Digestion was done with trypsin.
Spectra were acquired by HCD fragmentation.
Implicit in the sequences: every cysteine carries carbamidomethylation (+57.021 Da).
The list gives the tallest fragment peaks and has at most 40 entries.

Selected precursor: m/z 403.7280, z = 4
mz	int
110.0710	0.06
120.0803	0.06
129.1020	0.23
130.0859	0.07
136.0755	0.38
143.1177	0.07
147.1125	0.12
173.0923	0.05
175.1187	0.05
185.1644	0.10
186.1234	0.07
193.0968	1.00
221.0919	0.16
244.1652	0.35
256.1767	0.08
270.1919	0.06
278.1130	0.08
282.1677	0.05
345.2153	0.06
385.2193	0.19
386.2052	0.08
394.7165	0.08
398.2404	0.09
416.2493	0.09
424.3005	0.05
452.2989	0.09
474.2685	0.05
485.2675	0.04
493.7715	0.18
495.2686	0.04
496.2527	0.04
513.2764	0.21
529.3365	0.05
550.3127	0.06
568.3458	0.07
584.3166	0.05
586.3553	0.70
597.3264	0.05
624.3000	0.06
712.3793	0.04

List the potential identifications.
1. RIDQLNRELAQQK [99%]

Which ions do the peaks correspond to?
y1-H2O: 129.1020
y1-NH3: 130.0859
y1: 147.1125
b2: 270.1919
b3: 385.2193
y3-NH3: 386.2052
y4: 474.2685
y8++: 493.7715
b4-H2O: 495.2686
b4-NH3: 496.2527
b4: 513.2764
y9++: 550.3127
Another precursor seems to contribute: GYGIATPK [z=2] - b2 221.0919, y2 244.1652, b3 278.1130, y3 345.2153, y4 416.2493, y5 529.3365, y6 586.3553